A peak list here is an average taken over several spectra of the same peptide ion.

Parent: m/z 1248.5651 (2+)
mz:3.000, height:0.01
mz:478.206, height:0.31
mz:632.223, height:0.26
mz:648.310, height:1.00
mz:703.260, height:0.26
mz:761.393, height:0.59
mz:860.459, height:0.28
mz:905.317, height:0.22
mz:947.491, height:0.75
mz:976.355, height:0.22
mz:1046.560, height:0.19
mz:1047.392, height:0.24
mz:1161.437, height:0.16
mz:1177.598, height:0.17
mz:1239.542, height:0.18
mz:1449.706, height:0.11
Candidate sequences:
#1 GEAMQDASDAANSAMVSVIGLDSEK, 99%
Calculated mass: 2495.1156 Da
Share of listed intensity explained: 100%
Bond coverage: 13 of 24
Order not fixed by the main ion series: G1-D6, S8-D9, S13-A14, G20-L21, D22-K25
Assignments: 648.310 y6, 947.491 y9, 761.393 y7, 478.206 y4, 860.459 y8, 703.260 b7, 632.223 b6, 1047.392 b11, 905.317 b9, 976.355 b10, 1046.560 y10, 1239.542 precursor-H2O++, 1177.598 y11, 1161.437 b12, 1449.706 y14

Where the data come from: The sample under study is from Zea mays. Fragment ions were generated by CID.